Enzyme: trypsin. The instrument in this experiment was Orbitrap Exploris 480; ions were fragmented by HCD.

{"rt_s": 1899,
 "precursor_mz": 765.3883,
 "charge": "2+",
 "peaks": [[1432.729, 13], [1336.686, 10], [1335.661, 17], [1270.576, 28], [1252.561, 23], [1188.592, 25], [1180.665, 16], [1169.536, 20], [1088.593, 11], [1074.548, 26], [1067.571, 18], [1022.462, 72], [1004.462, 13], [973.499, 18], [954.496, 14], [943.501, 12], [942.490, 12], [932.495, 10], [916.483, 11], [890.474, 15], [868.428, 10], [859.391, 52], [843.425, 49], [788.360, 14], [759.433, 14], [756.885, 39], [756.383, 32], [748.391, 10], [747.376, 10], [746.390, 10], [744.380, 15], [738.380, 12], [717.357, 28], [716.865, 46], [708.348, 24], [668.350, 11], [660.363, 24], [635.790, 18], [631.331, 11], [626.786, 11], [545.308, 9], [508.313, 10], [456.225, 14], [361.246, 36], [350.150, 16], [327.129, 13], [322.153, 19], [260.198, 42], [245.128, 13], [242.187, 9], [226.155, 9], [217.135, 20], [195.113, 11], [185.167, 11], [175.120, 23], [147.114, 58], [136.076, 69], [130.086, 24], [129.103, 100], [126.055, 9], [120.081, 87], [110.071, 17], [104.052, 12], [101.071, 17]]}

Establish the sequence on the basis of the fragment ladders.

A precursor at m/z 765.3883 with charge 2+ means a neutral mass of 1528.762 Da.

y series | from C-terminus | start H2O + H+ (19.018):
y1 147.114: +128.096 = K
y2 260.198: +113.084 = L/I
y3 361.246: +101.048 = T
y4 508.313: +147.067 = F
y(n) 916.483: +408.170 = a gap (residues unknown)
y(n) 973.499: +57.016 = G
y(n) 1074.548: +101.049 = T
y(n) 1188.592: +114.044 = N
y(n) 1335.661: +147.069 = F
y(n) 1432.729: +97.068 = P
Subtract the last y ion from the whole peptide (MH+): 97.04 = P

The b-ion series, read from the N-terminus, with a start of 1.007 (one proton):
b2 195.113: +194.106 = perhaps P + P
b4 456.225: +261.112 = tentatively F + N, order unknown
b(n) 788.360: +332.135 = a gap (residues unknown)
b(n) 859.391: +71.031 = A
b(n) 1022.462: +163.071 = Y
b(n) 1169.536: +147.074 = F
b(n) 1270.576: +101.040 = T
The last b ion falls 241.18 short of MH+ minus water, which corresponds to tentatively K + L/I, order unknown

Joining the ladders at b 788.360 and y 916.483: 174.07 = perhaps S + S

So far the sequence reads PPFNTG[174.07 Da]AYFTLK, with masses in place of the unread parts. L stands for leucine or isoleucine, which have the same mass.

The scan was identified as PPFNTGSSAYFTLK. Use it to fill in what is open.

The gap of 174.07 is SS, calculated 174.064.
Calculated mass 1528.756 Da; observed 1528.762 Da.

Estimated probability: 0.99
Assignments:
120.081 immonium F
129.103 y1-H2O+
130.086 y1-NH3+
136.076 immonium Y
147.114 y1+
195.113 b2+
217.135 internal PF-CO
242.187 y2-H2O+
245.128 internal PF
260.198 y2+
361.246 y3+
456.225 b4+
508.313 y4+
708.348 y13-NH3++
716.865 y13++
756.383 p-H2O++
756.885 p-H2O++ isotope
788.360 b8+
859.391 b9+
916.483 y8+
973.499 y9+
1004.462 b10-H2O+
1022.462 b10+
1074.548 y10+
1169.536 b11+
1188.592 y11+
1252.561 b12-H2O+
1270.576 b12+
1335.661 y12+
1432.729 y13+